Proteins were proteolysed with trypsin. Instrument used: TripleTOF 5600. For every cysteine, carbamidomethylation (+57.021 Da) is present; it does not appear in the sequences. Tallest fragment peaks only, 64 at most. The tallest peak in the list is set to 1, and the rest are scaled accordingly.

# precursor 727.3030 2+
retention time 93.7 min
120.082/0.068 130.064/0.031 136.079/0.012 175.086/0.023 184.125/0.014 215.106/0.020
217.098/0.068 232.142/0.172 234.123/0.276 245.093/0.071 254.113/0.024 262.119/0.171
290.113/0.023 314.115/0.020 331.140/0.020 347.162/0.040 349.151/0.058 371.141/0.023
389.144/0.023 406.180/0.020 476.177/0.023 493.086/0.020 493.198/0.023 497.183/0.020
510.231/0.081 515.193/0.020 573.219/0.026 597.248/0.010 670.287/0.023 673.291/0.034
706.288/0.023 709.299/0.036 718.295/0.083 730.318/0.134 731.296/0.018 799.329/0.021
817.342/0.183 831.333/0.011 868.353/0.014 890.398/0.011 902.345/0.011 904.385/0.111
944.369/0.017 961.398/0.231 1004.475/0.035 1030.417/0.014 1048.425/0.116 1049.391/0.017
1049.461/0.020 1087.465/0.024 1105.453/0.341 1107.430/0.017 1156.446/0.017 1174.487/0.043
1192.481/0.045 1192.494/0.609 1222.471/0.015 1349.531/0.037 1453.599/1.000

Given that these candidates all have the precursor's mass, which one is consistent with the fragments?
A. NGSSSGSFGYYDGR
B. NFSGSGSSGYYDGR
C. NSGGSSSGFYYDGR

Answer: B
Matching b and y ions: 9 for A, 19 for B and 8 for C.

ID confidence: secure, 99%
Identified fragments: precursor at 1453.599, y11 at 1105.453, a2 at 234.123, y9 at 961.398, y7 at 817.342, y2 at 232.142, b2 at 262.119, y6 at 730.318, y10 at 1048.425, y8 at 904.385, precursor-H2O^2 at 718.295, y4 at 510.231, b2-NH3 at 245.093, immonium F at 120.082, b3 at 349.151, y12 at 1192.481, y12-H2O at 1174.487, y3 at 347.162, y5 at 673.291, y11-H2O at 1087.465, b8-H2O at 706.288, b4-NH3 at 389.144, b5-NH3 at 476.177, b5 at 493.198, y13^2 at 670.287, y7-H2O at 799.329, b3-H2O at 331.140, b4 at 406.180, b10 at 944.369, b11 at 1107.430, b12 at 1222.471, y10-H2O at 1030.417